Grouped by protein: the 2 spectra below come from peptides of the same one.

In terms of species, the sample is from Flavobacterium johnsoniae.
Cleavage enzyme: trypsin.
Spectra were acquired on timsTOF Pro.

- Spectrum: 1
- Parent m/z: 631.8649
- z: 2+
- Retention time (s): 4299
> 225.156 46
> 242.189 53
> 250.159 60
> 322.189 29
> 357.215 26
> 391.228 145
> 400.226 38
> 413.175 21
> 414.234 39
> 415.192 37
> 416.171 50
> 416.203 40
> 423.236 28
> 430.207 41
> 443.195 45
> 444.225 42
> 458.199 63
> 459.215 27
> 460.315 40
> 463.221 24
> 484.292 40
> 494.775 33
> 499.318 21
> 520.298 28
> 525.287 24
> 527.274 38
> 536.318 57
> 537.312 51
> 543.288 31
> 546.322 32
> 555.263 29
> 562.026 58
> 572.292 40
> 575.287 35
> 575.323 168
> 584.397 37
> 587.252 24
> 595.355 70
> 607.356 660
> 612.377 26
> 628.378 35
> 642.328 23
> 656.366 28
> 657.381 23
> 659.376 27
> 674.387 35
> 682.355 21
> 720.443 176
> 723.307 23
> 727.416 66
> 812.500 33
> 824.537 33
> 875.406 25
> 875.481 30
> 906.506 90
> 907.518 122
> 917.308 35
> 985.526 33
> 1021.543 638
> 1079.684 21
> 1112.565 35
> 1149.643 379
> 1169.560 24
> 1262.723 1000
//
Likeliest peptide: LKDWIALTFR (confident, 99%)
Annotation: {"322.189": "y2", "423.236": "y3", "536.318": "y4", "607.356": "y5", "720.443": "y6", "906.506": "y7", "1021.543": "y8", "1149.643": "y9", "575.323": "y9^2", "242.189": "b2", "357.215": "b3", "543.288": "b4", "656.366": "b5", "727.416": "b6", "225.156": "b2-17", "525.287": "b4-18", "628.378": "a5", "1262.723": "precursor", "430.207": "KDW internal", "484.292": "WIAL internal"}

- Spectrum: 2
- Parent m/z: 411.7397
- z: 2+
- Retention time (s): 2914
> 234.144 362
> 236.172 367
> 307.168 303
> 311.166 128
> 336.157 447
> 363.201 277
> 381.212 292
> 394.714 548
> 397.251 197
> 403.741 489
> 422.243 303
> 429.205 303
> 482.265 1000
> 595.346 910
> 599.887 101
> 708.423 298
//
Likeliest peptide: NLLTFSK (confident, 99%)
Annotation: {"234.144": "y2", "381.212": "y3", "482.265": "y4", "595.346": "y5", "708.423": "y6", "363.201": "y3-18", "336.157": "TFS internal"}

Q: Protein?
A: TonB-linked outer membrane protein, SusC/RagA family (SAMN05444388_10231, A0A1M5IDF3).

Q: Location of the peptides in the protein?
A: LKDWIALTFR (479-488), NLLTFSK (1014-1020).

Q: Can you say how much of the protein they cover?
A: The protein has 1058 residues and they cover 17 of them (2%).